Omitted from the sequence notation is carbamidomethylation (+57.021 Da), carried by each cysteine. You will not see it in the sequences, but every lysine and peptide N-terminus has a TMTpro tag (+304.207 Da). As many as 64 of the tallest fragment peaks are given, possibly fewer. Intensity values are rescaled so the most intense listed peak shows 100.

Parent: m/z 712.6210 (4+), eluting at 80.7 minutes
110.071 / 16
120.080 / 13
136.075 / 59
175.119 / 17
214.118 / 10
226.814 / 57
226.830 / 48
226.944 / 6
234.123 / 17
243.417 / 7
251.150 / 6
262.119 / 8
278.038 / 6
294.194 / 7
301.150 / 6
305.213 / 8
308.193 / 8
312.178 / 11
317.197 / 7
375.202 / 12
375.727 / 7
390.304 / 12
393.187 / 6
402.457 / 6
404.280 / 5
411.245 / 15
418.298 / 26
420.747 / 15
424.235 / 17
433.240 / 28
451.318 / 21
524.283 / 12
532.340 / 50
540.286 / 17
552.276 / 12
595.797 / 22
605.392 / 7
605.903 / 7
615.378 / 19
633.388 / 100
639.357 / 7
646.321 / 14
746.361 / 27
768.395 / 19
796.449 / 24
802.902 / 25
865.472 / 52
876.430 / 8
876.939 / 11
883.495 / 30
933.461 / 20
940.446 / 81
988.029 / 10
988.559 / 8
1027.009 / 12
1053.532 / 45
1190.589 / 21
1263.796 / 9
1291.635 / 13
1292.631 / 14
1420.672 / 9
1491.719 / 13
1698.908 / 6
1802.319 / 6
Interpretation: LNTYSVNFLAETHLGDEVEVHR
Probability: 99%
Modifications: only the fixed ones
Formula: C120[13C]7H196N32[15N]2O40
Calculated mass: 2846.4524 Da
Share of listed intensity explained: 70%
Bond coverage: 19 of 21
From protein: Uncharacterized protein (Bd2498, Q6MKA8)
Residues: 197-218
Protein's organism: Bdellovibrio bacteriovorus
Measured neutral mass: 2846.455 Da
Stretches of unproven order: S5-V6, G15-D16
Fragment matches:
110.071 → imm. H
120.080 → imm. F
136.075 → imm. Y
175.119 → y1+
214.118 → int(VN)
234.123 → int(NF-CO)
251.150 → int(HL)
262.119 → int(NF)
301.150 → int(SVN)
305.213 → intact tag
312.178 → y2+
375.202 → int(NFL)
390.304 → a1+
411.245 → y3+
418.298 → b1+
532.340 → b2+
540.286 → y4+
595.797 → y10++
605.392 → a3+
615.378 → b3-H2O+
633.388 → b3+
639.357 → y5+
646.321 → y11++
746.361 → y13++
768.395 → y6+
796.449 → b4+
802.902 → y14++
865.472 → b5-H2O+
876.430 → y15++
876.939 → y15++ iso1
933.461 → y16++
940.446 → y8+
1053.532 → y9+
1190.589 → y10+
1291.635 → y11+
1292.631 → y11+ iso1
1420.672 → y12+
1491.719 → y13+

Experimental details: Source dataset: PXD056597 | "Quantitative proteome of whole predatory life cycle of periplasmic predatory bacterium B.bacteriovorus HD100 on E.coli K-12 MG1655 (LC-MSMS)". Species sampled: Bdellovibrio bacteriovorus HD100. The peptides come from proteins digested with trypsin. The measurements were made on Orbitrap Fusion Lumos.